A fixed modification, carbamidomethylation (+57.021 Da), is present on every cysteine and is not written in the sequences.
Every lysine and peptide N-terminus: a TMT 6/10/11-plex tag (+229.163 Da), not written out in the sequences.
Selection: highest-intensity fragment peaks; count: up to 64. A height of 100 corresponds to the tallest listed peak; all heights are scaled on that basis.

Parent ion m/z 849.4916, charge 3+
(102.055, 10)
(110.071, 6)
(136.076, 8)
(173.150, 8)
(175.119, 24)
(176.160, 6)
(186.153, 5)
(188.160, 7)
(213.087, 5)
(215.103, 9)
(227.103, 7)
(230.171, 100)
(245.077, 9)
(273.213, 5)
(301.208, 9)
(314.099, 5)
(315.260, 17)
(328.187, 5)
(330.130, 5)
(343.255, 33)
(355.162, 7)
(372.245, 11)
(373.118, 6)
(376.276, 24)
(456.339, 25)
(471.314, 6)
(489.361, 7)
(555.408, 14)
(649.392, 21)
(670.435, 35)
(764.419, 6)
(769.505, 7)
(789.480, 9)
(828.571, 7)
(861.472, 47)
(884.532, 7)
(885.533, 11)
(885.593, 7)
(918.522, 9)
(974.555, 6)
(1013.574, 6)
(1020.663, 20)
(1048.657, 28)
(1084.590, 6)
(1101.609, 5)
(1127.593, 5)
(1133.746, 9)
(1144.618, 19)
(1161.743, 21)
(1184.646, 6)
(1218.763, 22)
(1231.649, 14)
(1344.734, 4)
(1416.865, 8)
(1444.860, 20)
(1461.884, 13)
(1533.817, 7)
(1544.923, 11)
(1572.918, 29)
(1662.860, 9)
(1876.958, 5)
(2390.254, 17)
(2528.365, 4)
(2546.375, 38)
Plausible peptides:
1) AAVKGYLGPEQLPDCLK (confidence 99%)
Mods: only the fixed ones
Molecular formula: C107[13C]12H195N24[15N]3O31S
Calculated monoisotopic mass: 2545.4547 Da
Intensity explained: 53%
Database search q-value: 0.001
From protein: Malate dehydrogenase, mitochondrial (MDH2, P40926)
Location: 75-91
Stretches of unproven order: none
Explained peaks:
| m/z | ion |
|---|---|
| 230.171 | tag ion |
| 861.472 | y5 |
| 1572.918 | b11 |
| 1048.657 | b6 |
| 376.276 | y1 |
| 1218.763 | b8 |
| 1161.743 | b7 |
| 649.392 | y3 |
| 1444.860 | b10 |
| 1020.663 | a6 |
| 1231.649 | y8 |
| 1544.923 | a11 |
| 372.245 | b2 |
| 102.055 | immonium E |
| 301.208 | b1 |
| 1133.746 | a7 |
| 1416.865 | a10 |
| 136.076 | immonium Y |
| 355.162 | internal PEQ |
| 885.593 | b5 |
| 489.361 | y2 |
| 828.571 | b4 |
| 764.419 | y4 |
| 471.314 | b3 |
| 373.118 | internal PDC |
| 974.555 | y6 |
| 273.213 | a1 |

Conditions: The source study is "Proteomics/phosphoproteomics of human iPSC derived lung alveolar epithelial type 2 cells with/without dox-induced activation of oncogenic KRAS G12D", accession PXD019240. Taxonomy: Homo sapiens. Sample conditions: strain: iPSC line with NKX2-1 GFP and SFTPC tdTomato reporters; material: iPSC-derived alveolar epithelial type 2 cells; genotype: doxycycline-inducible KRAS G12D in AAVS1; extract: whole proteome; tmt mix: doxycycline vs vehicle. The digestion used trypsin. The mass spectrometer was Q Exactive HF-X. These are deconvoluted peaks, so an ion of higher charge, the precursor included, can appear at its 1+ m/z.